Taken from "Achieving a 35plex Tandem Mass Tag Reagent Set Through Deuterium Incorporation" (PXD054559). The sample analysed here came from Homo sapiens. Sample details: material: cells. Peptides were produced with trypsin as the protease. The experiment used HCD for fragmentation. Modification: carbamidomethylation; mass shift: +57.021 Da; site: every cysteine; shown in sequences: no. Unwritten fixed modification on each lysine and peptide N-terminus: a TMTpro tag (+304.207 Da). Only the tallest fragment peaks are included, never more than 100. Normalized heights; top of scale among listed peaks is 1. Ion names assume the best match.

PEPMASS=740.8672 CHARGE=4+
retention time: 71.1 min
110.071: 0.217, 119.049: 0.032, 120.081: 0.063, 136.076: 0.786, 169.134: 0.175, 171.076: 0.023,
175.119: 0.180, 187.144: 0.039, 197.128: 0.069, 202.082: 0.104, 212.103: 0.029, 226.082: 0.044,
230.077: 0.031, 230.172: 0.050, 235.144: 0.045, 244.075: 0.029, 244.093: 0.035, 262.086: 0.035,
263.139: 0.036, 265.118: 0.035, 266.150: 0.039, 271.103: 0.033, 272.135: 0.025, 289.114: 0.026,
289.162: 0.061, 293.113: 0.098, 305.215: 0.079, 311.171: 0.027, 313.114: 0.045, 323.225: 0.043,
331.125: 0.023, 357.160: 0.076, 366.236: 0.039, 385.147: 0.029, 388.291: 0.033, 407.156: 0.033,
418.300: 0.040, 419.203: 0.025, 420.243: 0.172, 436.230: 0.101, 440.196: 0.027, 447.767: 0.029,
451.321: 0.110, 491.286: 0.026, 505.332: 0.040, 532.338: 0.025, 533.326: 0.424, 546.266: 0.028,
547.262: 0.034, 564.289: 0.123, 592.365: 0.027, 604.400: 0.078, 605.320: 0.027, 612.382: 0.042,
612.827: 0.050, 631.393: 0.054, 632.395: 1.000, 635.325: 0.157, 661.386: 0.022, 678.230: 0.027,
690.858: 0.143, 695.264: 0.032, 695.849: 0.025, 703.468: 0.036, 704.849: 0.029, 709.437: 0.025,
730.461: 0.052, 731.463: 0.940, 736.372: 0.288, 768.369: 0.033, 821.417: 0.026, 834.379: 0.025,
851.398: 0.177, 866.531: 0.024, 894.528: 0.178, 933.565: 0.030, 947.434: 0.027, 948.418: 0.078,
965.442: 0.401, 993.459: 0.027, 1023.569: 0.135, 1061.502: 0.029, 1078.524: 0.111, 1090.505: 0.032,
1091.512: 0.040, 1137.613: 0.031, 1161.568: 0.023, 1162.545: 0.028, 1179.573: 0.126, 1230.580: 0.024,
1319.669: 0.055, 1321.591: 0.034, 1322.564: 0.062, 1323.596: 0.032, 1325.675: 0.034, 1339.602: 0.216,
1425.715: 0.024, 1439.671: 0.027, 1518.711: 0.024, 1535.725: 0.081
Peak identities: y1 +R 175.119, y2 +N 289.162, y3 +F 436.230, y4 +Q 564.289, y5 +A 635.325, y6 +T 736.372, y7 +D 851.398, y8 +N 965.442, y9 +L 1078.524, y10 +T 1179.573, y11 +C 1339.602, y13 +PV 1535.725, y13^2 768.369, b1 +D 420.243, b2 +L 533.326, b3 +V 632.395, b4 +V 731.463, b5 +Y 894.528, b6 +E 1023.569, b7 +N 1137.613, b10 +SSN 1425.715, y2-NH3 272.135, y3-NH3 419.203, y4-NH3 547.262, y7-NH3 834.379, y8-H2O 947.434, y8-NH3 948.418, y9-NH3 1061.502, y10-H2O 1161.568, y10-NH3 1162.545, y11-H2O 1321.591, y11-NH3 1322.564, y13-NH3 1518.711, a2 505.332, a3 604.400, a4 703.468, a5 866.531, internal PV-CO 169.134, internal PV 197.128, internal NS 202.082, internal NP 212.103, internal EN-H2O 226.082, internal ND 230.077, internal VY-CO 235.144, internal CT-H2O 244.075, internal EN 244.093, internal CT 262.086, internal VY 263.139, internal YE-CO 265.118, internal NSS-H2O 271.103, internal NSS 289.114, internal YE 293.113, internal NPV 311.171, internal ENS-H2O 313.114, internal ENS 331.125, internal PVC 357.160, internal YEN 407.156, immonium F 120.081, immonium Y 136.076, cleaved tag 305.215
Candidates: {"DLVVYENSSNPVCTLNDTAQFNR": "99%"}
Modified residues: only the fixed ones
Monoisotopic mass: 2959.4306 Da
Error: +3.1 ppm
Bonds covered: 19 of 22
Protein's organism: Homo sapiens
Observed mass: 2959.440 Da
Order not shown by the fragments: S8-N10, P11-V12